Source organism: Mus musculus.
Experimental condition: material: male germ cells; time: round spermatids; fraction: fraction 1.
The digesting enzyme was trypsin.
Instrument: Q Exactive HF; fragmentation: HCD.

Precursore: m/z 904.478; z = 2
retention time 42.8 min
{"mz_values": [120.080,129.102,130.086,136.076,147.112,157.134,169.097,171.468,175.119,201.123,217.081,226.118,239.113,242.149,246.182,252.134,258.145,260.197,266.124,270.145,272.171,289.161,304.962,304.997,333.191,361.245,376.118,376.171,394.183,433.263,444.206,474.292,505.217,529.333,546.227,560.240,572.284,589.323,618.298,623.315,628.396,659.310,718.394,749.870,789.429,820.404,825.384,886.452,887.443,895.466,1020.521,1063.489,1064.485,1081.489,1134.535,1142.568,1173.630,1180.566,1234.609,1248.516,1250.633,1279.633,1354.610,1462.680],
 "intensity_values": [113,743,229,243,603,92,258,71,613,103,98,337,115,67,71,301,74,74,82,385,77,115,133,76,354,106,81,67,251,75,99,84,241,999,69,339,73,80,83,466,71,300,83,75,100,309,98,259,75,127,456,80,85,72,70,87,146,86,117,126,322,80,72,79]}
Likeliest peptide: QQHQLTESEVVPATLK (almost certain, 99%)
PTMs: none; Elemental formula: C78H130N22O27; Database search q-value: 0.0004
Peak labels: 129.102 y1-H2O, 130.086 y1-NH3, 147.112 y1, 239.113 b2-H2O, 252.134 int PAT-H2O, 260.197 y2, 270.145 int PAT, 361.245 y3, 376.171 b3-H2O, 394.183 b3, 505.217 b4-NH3, 529.333 y5, 618.298 b5-NH3, 628.396 y6, 895.466 parent-H2O++, 1063.489 b9-H2O, 1064.485 b9-H2O M+1, 1081.489 b9, 1173.630 y11, 1180.566 b10, 1279.633 b11